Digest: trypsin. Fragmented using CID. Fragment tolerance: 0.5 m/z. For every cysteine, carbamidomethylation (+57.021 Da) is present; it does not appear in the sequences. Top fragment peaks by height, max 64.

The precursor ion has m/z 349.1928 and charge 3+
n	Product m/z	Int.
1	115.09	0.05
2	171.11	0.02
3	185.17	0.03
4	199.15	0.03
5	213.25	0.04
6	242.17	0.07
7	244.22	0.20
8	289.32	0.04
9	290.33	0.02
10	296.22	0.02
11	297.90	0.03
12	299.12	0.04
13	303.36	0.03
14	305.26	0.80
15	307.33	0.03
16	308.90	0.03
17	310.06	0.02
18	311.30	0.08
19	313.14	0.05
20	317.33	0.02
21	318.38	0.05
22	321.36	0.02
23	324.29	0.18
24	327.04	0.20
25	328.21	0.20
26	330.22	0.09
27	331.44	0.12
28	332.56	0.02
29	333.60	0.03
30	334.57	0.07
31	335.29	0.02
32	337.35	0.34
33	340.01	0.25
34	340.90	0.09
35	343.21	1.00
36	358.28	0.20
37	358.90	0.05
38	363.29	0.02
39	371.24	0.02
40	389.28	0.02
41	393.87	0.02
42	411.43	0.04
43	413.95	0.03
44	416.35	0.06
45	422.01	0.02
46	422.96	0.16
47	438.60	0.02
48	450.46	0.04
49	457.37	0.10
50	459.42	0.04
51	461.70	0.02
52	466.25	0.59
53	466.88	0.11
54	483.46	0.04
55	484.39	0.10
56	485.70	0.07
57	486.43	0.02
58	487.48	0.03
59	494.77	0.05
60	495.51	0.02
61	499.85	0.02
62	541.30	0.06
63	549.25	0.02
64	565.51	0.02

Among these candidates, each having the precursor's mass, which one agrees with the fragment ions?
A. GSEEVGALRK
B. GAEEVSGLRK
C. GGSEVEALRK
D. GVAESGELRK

Choose C, GGSEVEALRK.

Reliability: 99%
Explained peaks: b2 115.09, y4²⁺ 244.22, y8³⁺ 311.30, p-H2O³⁺ 343.21, y6²⁺ 358.28, y3 416.35, y7²⁺ 422.96, y8-H2O²⁺ 457.37, y8²⁺ 466.25, y4 487.48